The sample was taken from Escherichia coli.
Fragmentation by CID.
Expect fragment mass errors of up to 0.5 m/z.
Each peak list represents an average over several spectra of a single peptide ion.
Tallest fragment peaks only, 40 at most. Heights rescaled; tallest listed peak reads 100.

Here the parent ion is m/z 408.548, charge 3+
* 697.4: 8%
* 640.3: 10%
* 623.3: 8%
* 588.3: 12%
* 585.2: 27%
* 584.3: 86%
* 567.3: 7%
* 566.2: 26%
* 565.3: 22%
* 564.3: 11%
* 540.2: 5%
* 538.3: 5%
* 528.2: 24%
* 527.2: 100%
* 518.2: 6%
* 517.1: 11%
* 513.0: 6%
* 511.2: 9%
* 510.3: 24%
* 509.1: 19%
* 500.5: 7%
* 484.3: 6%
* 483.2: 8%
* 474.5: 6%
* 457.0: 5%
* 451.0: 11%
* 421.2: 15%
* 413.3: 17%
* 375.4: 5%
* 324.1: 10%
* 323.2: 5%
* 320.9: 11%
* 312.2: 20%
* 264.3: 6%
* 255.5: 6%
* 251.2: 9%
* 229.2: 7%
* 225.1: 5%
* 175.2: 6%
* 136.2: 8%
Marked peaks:
mz,ion
175.2,y1 +R
312.2,y2 +H
413.3,y3 +T
527.2,y4 +N
264.3,y4(2+)
640.3,y5 +I
320.9,y5(2+)
451.0,y7(2+) +PY
500.5,y8(2+) +V
225.1,b2 +HS
324.1,b3 +V
421.2,b4 +P
584.3,b5 +Y
697.4,b6 +I
510.3,y4-17
623.3,y5-17
136.2,imm(Y)
511.2,y4-17+i
528.2,y4+i
585.2,b5+i
Potential peptides:
1. HSVPYINTHR - 99%
PTMs: none
Molecular formula: C54H82N18O15
Calculated monoisotopic mass: 1222.6207 Da
Backbone bonds with an ion: 8 of 9
Order not shown by the fragments: H1-S2